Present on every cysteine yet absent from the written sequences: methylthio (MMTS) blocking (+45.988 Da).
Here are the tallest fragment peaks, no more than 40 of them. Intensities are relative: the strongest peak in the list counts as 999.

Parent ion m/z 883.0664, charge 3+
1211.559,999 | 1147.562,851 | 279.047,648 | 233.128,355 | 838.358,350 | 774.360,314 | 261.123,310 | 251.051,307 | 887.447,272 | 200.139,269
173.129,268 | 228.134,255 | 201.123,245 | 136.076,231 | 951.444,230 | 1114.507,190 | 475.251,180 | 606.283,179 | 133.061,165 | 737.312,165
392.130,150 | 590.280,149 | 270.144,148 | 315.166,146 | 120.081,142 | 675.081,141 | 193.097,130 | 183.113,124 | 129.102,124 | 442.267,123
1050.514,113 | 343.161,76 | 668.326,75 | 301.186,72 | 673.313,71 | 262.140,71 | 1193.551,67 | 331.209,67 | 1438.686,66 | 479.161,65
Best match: CELSSSVQTDINLPYLTM[Oxidation]DSSGPK
Reliability: almost certain
Formula: C110H179N27O42S3 | Calculated monoisotopic mass: 2646.1863 Da | Share of listed intensity explained: 88% | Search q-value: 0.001 | Protein match: Stress-70 protein, mitochondrial (HSPA9, P38646)
Peaks accounted for: y3 = 301.186 | y5 = 475.251 | y6 = 590.280 | y7 = 737.312 | y8 = 838.358 | y9 = 951.444 | y10 = 1114.507 | y11 = 1211.559 | y11²⁺ = 606.283 | y13 = 1438.686 | b2 = 279.047 | b3 = 392.130 | b4 = 479.161 | y1-H2O = 129.102 | y7-CH4SO = 673.313 | y8-CH4SO = 774.360 | y9-CH4SO = 887.447 | y10-CH4SO = 1050.514 | y11-CH4SO = 1147.562 | y11-H2O = 1193.551 | a2 = 251.051 | int LS-CO = 173.129 | int LS-H2O = 183.113 | int VQ-CO = 200.139 | int LS = 201.123 | int VQ = 228.134 | int PY-CO = 233.128 | int PY = 261.123 | int SVQ = 315.166 | int DIN = 343.161 | imm Y = 136.076

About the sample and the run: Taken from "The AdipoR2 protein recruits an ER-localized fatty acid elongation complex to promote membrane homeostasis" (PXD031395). Organisms in this study: Caenorhabditis elegans and Homo sapiens. Experimental condition: strain: HEK293; material: cells; genotype: HA::AdipoR2 stable expression; extract: anti-HA immunoprecipitate; method: Q Exactive HF, HCD. The protein sample was treated with trypsin for digestion. Fragmentation: HCD.